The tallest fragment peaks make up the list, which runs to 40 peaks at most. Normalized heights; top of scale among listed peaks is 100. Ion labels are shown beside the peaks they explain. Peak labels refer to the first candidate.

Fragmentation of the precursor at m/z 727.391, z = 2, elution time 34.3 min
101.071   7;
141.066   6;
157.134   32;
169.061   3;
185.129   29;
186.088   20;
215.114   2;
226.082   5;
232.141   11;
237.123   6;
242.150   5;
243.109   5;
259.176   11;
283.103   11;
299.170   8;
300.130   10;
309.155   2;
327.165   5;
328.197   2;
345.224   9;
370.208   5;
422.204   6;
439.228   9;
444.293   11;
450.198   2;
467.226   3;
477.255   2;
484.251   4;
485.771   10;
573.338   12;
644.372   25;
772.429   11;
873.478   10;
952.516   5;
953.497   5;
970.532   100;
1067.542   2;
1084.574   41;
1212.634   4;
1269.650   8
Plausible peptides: no peptide assigned
Measured neutral mass: 1452.767 Da

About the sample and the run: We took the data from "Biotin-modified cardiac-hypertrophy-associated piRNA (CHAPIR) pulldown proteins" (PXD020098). Derived from Mus musculus. Recorded for this sample: material: cardiomyocytes; treatment: biotinylated CHAPIR piRNA pull-down; time: 48 h after transfection; extract: streptavidin bead pull-down, whole gel lane. Digest: trypsin. The instrument was Q Exactive.